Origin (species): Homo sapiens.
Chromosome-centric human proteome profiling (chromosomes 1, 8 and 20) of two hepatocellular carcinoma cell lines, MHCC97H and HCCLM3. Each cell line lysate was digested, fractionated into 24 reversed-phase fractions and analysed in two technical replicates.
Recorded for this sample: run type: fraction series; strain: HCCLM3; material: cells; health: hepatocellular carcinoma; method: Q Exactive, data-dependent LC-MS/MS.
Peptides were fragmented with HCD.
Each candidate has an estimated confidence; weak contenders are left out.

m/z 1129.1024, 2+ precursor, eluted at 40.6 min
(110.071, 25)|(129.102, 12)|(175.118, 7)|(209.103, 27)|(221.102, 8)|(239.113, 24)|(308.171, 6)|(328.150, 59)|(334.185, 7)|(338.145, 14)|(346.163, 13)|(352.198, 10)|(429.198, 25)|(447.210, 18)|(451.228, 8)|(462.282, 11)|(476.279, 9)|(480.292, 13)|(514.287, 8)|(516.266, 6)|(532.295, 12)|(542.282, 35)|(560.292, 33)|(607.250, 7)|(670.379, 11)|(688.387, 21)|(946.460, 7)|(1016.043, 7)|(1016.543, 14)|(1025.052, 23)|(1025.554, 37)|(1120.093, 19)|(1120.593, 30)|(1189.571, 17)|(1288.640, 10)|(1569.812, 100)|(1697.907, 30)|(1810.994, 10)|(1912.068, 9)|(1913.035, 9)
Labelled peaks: 175.118 -> y1 | 476.279 -> y4 | 1189.571 -> y10 | 1288.640 -> y11 | 1569.812 -> y14 | 1697.907 -> y15 | 1810.994 -> y16 | 1025.052 -> y18^2+ | 209.103 -> b2 | 346.163 -> b3 | 447.210 -> b4 | 560.292 -> b5 | 688.387 -> b6 | 1016.043 -> y18-18^2+ | 1016.543 -> y18-17^2+ | 328.150 -> b3-18 | 429.198 -> b4-18 | 542.282 -> b5-18 | 670.379 -> b6-18 | 532.295 -> a5 | 1120.093 -> parent-18^2+ | 1120.593 -> parent-17^2+ | 221.102 -> internal-HT-18 | 239.113 -> internal-HT | 334.185 -> internal-HTI-18 | 352.198 -> internal-HTI | 480.292 -> internal-HTIK | 110.071 -> imm(H) | 1025.554 -> y18^2+ isotope
Potential peptides:
- HAHTIKPALVGWFGHELSTR - near certain, 99%
Calculated monoisotopic mass: 2256.1916 Da
Mass error: -0.6 ppm
Bond coverage: 9 of 19
Source protein: Kynureninase (KYNU, Q16719)
Position in protein: 294-313